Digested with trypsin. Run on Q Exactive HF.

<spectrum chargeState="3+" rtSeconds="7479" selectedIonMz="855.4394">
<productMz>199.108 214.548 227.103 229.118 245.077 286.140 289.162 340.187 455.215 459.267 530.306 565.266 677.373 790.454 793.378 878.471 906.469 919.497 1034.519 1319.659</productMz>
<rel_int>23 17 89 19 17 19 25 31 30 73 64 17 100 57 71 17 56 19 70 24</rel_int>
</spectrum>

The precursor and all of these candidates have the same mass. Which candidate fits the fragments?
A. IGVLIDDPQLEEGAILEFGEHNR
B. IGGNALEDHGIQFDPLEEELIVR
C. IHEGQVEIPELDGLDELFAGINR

C
Matched b and y ion counts: 1 for A, 0 for B and 11 for C.

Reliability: 99%
Ions assigned: {"199.108": "int. PE-CO", "227.103": "int. PE", "229.118": "int. VE", "245.077": "int. DE", "286.140": "int. LDG", "289.162": "y2", "340.187": "int. EIP", "455.215": "int. PELD", "459.267": "y4", "530.306": "y5", "565.266": "b5", "677.373": "y6", "790.454": "y7", "793.378": "b7", "878.471": "a8", "906.469": "b8", "919.497": "y8", "1034.519": "y9", "1319.659": "y12"}